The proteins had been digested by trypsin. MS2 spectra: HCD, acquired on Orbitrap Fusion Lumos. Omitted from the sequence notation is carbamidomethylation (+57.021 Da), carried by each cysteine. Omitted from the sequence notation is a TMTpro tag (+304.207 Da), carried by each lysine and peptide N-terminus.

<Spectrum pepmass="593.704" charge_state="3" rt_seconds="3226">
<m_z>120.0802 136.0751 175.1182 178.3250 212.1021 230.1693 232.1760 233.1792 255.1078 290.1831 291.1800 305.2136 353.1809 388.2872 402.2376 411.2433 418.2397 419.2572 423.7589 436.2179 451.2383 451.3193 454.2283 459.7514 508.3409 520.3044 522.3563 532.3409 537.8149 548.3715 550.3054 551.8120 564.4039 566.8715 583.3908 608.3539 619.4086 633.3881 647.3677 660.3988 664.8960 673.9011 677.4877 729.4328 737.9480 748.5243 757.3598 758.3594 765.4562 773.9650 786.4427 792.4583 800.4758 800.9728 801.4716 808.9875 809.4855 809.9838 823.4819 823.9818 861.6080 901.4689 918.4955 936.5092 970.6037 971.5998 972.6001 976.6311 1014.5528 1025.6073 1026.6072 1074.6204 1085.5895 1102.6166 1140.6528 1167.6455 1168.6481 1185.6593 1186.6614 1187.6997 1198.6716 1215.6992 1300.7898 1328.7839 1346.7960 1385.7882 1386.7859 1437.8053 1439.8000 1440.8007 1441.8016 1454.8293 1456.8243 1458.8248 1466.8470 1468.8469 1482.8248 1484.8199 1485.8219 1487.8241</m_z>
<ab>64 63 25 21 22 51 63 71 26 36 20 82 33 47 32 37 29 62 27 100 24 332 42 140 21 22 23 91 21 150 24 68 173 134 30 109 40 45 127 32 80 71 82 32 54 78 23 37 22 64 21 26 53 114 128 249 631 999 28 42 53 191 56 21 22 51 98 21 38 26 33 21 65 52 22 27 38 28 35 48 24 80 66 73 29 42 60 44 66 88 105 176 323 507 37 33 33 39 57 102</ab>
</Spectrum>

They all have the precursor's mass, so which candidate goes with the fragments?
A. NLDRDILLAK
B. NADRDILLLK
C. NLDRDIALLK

C, peptide NLDRDIALLK.

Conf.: 99%
Annotated peaks: y1 (451.3193) | y2 (564.4039) | y3 (677.4877) | y4 (748.5243) | y5 (861.6080) | y6 (976.6311) | y7 2+ (566.8715) | b1 (419.2572) | b2 (532.3409) | b3 (647.3677) | b4 2+ (402.2376) | b5 (918.4955) | b5 2+ (459.7514) | b7 (1102.6166) | b7 2+ (551.8120) | b8 (1215.6992) | b8 2+ (608.3539) | b9 (1328.7839) | b9 2+ (664.8960) | b4-NH3 (786.4427) | b5-NH3 (901.4689) | b5-NH3 2+ (451.2383) | b6-NH3 (1014.5528) | b7-NH3 (1085.5895) | b8-NH3 (1198.6716) | a7 (1074.6204) | a8 (1187.6997) | a9 (1300.7898) | tag ion (305.2136)